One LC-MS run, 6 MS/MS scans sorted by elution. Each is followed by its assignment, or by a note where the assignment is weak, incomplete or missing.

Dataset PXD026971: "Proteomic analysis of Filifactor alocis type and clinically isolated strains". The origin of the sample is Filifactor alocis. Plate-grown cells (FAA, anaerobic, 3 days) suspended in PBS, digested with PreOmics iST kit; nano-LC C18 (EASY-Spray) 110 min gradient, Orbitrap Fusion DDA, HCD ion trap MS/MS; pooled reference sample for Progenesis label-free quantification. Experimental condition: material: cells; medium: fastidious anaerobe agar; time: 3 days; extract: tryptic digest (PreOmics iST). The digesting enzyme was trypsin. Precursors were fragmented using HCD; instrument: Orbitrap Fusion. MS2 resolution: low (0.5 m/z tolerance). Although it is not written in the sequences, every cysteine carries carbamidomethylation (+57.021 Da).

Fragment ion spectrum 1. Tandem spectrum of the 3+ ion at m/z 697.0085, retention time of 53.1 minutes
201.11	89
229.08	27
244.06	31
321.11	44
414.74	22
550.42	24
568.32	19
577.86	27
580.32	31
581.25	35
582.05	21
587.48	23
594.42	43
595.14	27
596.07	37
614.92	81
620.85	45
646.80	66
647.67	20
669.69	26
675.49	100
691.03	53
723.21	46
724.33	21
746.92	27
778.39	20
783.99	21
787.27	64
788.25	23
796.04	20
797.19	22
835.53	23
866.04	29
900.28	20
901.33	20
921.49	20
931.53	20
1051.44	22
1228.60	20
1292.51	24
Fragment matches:
a2: 201.11
b2: 229.08
y3: 321.11
y16^3: 577.86
b11^2: 594.42
b5: 596.07
y17^3: 620.85
y12^2: 646.80
y14^2: 746.92
b7-H2O: 778.39
y7: 787.27
y7+i: 788.25
y16^2: 866.04
y8: 900.28
y17-H2O^2: 921.49
b10: 1051.44
y12: 1292.51
Top hit: DIETHSIPTGHIGM[Oxidation]YVSSK isolated at M+1
Conf.: 0.90
Explained intensity: 46%

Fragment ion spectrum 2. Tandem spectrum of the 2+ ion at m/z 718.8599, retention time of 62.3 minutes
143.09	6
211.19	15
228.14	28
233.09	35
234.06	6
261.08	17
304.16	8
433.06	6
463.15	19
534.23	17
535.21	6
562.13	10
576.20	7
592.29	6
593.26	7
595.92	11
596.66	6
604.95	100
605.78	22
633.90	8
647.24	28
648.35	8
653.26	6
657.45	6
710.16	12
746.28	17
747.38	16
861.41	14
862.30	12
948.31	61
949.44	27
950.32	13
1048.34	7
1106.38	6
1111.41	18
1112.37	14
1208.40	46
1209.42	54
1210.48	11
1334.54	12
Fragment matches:
b2-NH3: 211.19
b2: 228.14
y2: 304.16
y3: 433.06
y4: 534.23
y4+i: 535.21
y10-H2O^2: 595.92
y10^2: 604.95
y5: 647.24
y5+i: 648.35
prec-NH3^2: 710.16
y6: 746.28
y7: 861.41
y8: 948.31
y8+i: 949.44
y9: 1111.41
y9+i: 1112.37
y10: 1208.40
Top hit: INPYSDVLTEER isolated at M+1
Conf.: 0.99
Explained intensity: 60%

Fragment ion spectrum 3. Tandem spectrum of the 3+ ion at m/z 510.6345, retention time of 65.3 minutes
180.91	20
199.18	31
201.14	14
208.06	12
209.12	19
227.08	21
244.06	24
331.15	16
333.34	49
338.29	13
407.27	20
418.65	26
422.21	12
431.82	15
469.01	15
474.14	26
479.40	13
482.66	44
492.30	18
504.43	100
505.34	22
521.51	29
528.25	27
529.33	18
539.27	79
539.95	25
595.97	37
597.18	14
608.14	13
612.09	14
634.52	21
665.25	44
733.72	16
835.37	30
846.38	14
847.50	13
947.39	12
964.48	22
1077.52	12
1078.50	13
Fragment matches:
b2-H2O: 208.06
y2-NH3: 227.08
y2: 244.06
y6^2: 333.34
y8^2: 418.65
y9^2: 482.66
b9-H2O^2: 492.30
prec-H2O^3: 504.43
y5: 528.25
y10^2: 539.27
y11^2: 595.97
b12-H2O^2: 634.52
y6: 665.25
y8: 835.37
b8-H2O: 846.38
y9-NH3: 947.39
y9: 964.48
y10: 1077.52
Top hit: QPIILEGIHGLNPK isolated at M+1
Conf.: 0.99
Explained intensity: 60%

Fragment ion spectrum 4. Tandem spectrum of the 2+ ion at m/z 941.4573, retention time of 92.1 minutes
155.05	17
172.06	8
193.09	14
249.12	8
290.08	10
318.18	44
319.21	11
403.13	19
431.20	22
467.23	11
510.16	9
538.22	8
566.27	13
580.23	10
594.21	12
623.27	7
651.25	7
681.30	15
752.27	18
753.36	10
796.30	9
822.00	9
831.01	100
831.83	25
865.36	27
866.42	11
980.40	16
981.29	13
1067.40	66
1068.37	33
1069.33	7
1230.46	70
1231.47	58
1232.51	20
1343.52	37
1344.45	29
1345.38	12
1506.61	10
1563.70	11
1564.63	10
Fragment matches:
a2: 193.09
a3: 290.08
b3: 318.18
y3: 467.23
a5: 510.16
b5: 538.22
y4: 580.23
a6: 623.27
b6: 651.25
y5: 681.30
y6: 752.27
y6+i: 753.36
b7-H2O: 796.30
y14-H2O^2: 822.00
y14^2: 831.01
y7: 865.36
y7+i: 866.42
y8: 980.40
y8+i: 981.29
y9: 1067.40
y9+i: 1068.37
y10: 1230.46
y10+i: 1231.47
y11: 1343.52
y11+i: 1344.45
y12: 1506.61
y13: 1563.70
y13+i: 1564.63
Top hit: GYPGYLYSDLATLYER isolated at M+1
Conf.: 0.99
Explained intensity: 80%

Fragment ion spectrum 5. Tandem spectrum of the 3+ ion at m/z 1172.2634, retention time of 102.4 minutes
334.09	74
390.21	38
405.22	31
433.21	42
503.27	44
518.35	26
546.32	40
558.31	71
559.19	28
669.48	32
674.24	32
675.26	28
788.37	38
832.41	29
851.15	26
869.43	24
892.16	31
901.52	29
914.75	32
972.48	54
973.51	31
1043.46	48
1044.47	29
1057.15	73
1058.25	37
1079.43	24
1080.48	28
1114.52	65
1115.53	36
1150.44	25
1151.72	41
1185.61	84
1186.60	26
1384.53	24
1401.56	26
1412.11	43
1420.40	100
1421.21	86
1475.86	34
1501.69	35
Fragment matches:
b3: 334.09
y3: 390.21
b4: 433.21
y4: 503.27
a5: 518.35
b5: 546.32
b6: 674.24
y7: 788.37
y18^2: 892.16
y8: 901.52
b18^2 or y28^3: 914.75
y9: 972.48
y9+i: 973.51
y10: 1043.46
y10+i: 1044.47
b21^2: 1057.15
b10: 1080.48
y11: 1114.52
y11+i: 1115.53
y12: 1185.61
y12+i: 1186.60
y29^2: 1420.40
y15: 1501.69
Top hit: FADVLQPGN[Deamidated]HGTTYGGNPIATNTAAAALTAIIENK isolated at M+2
Conf.: 0.45
Alternative assignments: FADVLQPGNHGTTYGGN[Deamidated]PIATNTAAAALTAIIENK isolated at M+2 - 0.35; FADVLQPGNHGTTYGGNPIATN[Deamidated]TAAAALTAIIENK isolated at M+2 - 0.05

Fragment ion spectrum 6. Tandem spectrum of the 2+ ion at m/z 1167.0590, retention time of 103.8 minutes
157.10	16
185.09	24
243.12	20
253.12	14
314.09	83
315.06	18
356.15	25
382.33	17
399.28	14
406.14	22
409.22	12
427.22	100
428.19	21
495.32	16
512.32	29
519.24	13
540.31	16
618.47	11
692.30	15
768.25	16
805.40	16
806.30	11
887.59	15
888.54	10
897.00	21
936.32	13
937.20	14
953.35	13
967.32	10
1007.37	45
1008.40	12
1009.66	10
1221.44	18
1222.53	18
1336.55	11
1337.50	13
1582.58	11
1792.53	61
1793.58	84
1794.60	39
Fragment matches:
a2 or y1-H2O: 157.10
b2: 185.09
b3: 314.09
a4: 399.28
b4-H2O: 409.22
b4: 427.22
b4+i: 428.19
a5: 512.32
b5: 540.31
y5: 692.30
y6: 805.40
y6+i: 806.30
y15^2: 897.00
y7: 936.32
y16^2: 953.35
y8: 1007.37
y8+i: 1008.40
y10: 1221.44
y11: 1336.55
y15: 1792.53
y15+i: 1793.58
Top hit: ALELLPDDEDTIAMIELCDR isolated at M+1
Conf.: 0.99
Explained intensity: 67%